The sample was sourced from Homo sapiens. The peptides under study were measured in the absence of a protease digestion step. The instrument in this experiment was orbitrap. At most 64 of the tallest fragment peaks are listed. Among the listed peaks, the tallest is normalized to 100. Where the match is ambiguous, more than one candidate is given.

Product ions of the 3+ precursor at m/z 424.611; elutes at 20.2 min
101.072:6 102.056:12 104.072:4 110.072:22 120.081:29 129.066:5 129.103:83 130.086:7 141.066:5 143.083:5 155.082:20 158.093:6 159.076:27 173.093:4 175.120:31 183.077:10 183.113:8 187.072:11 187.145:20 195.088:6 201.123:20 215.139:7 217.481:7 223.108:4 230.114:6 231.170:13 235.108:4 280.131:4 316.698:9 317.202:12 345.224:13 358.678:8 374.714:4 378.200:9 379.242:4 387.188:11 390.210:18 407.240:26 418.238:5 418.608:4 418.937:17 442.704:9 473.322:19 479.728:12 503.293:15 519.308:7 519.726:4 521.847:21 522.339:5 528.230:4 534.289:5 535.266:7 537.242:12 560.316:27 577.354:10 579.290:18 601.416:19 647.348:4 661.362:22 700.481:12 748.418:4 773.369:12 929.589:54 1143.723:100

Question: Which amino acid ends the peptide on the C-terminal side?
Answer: Arginine (R)

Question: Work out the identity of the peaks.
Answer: 175.120 [y1 +R] | 345.224 [y3 +IG] | 473.322 [y4 +K] | 601.416 [y5 +K] | 700.481 [y6 +V] | 929.589 [y8 +TQ] | 521.847 [y9++ +I] | 1143.723 [y10 +T] | 158.093 [y1-NH3] | 418.608 [p-H2O+++] | 418.937 [p-NH3+++] | 101.072 [imm(Q)]

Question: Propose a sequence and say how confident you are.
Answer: KTITQVKKIGR [very high, 99%]

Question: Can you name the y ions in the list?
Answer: y1, y3, y4, y5, y6, y8, y9 and y10.

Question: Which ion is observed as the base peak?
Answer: Peak at m/z 1143.723, assigned y10: the last 10 residues (TITQVKKIGR), charge 1+.

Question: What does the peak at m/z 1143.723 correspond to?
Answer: The ion at m/z 1143.723 is y10, corresponding to the last 10 residues (TITQVKKIGR), charge 1+.